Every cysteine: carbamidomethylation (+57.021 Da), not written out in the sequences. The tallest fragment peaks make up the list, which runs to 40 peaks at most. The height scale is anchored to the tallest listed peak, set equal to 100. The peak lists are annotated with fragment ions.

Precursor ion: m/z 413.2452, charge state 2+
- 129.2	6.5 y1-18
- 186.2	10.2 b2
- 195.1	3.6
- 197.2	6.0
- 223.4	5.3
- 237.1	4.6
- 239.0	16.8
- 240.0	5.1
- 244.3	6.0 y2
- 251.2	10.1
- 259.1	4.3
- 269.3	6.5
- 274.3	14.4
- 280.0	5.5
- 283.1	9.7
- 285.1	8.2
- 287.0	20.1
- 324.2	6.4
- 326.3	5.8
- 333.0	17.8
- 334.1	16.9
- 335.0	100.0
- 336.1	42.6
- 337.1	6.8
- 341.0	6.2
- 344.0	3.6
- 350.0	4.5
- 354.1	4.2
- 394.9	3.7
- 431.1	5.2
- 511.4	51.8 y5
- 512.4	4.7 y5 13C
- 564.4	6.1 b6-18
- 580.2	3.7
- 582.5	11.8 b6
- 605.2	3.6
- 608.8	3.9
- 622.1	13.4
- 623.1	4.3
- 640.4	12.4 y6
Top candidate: GKEPVAPK
How sure: 0.85
Molecular formula: C37H64N10O11; Monoisotopic mass: 824.4756 Da; Error: +0.3 ppm; Explained intensity: 23%; Backbone bonds with an ion: 3 of 7; Precursor neutral mass: 824.476 Da; Residues whose order the peaks leave open: G1-K2, P4-A6, P7-K8

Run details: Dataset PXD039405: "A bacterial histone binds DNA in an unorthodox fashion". Recorded for this sample: organism: Bdellovibrio bacteriovorus; material: cells; extract: sucrose gradient top fraction (soluble cytosolic proteins); method: LTQ Orbitrap Velos, CID, 120 min stepped gradient. Protease for the digest: trypsin. Fragmentation used: CID. Fragment masses are of low resolution, good to about 0.5 m/z.